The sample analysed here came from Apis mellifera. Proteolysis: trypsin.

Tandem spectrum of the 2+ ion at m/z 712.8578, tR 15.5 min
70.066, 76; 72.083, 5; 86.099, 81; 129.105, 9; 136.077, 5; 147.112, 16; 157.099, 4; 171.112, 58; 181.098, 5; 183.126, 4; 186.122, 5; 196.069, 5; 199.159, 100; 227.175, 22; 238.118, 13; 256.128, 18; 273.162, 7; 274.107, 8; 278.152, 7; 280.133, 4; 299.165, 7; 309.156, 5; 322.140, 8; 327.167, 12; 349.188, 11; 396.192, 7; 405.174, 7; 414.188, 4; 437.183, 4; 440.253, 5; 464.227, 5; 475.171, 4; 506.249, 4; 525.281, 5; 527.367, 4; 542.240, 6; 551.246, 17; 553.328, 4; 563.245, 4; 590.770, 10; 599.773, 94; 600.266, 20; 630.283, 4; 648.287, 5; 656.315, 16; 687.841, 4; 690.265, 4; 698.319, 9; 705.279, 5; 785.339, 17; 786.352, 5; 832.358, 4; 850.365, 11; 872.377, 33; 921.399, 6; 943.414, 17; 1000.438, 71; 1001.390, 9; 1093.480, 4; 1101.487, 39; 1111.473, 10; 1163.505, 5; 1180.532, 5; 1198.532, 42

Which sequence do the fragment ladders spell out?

For precursor m/z 712.8578 and charge 2+: neutral mass 1423.701 Da.

y series, reading in from the C-terminus, initial value water plus a proton (19.018):
y1 147.112: +128.094 = K
y2 278.152: +131.040 = M
y3 349.188: +71.036 = A
y5 551.246: +202.058 = possibly A + M, or C + V, or D + S (order not shown)
y6 698.319: +147.073 = F
y7 785.339: +87.020 = S
y8 872.377: +87.038 = S
y9 943.414: +71.037 = A
y10 1000.438: +57.024 = G
y11 1101.487: +101.049 = T
y12 1198.532: +97.045 = P
From the last y ion up to MH+: 226.18 = possibly L/I + L/I

Here is the b series, read from the N-terminus and starting from a proton (1.007):
b2 227.175: +226.168 = possibly L/I + L/I
b 553.328: +326.153 = a gap, not read here

From these steps alone: {226.168}PTGASSF{202.058}AMK.

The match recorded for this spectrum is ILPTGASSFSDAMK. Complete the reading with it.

- IL: calculated 226.168, observed 226.168
- SD: calculated 202.059, observed 202.058
The whole peptide comes to 1423.702 Da, against 1423.701 measured.

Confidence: 99%
Interpreted peaks: 599.773 -> y(12)++, 70.066 -> immonium P, 1000.438 -> y(10), 1198.532 -> y(12), 1101.487 -> y(11), 872.377 -> y(8), 227.175 -> b(2), 600.266 -> y(12)++ 13C, 256.128 -> int(PTG), 551.246 -> y(5), 943.414 -> y(9), 785.339 -> y(7), 656.315 -> y(13)++, 147.112 -> y(1), 238.118 -> int(PTG-H2O), 327.167 -> int(PTGA), 349.188 -> y(3), 590.770 -> y(12)-H2O++, 698.319 -> y(6), 129.105 -> y(1)-H2O, 274.107 -> int(SDA), 322.140 -> int(SSF), 278.152 -> y(2), 542.240 -> y(11)-H2O++, 786.352 -> y(7) 13C, 1180.532 -> y(12)-H2O, 553.328 -> b(6)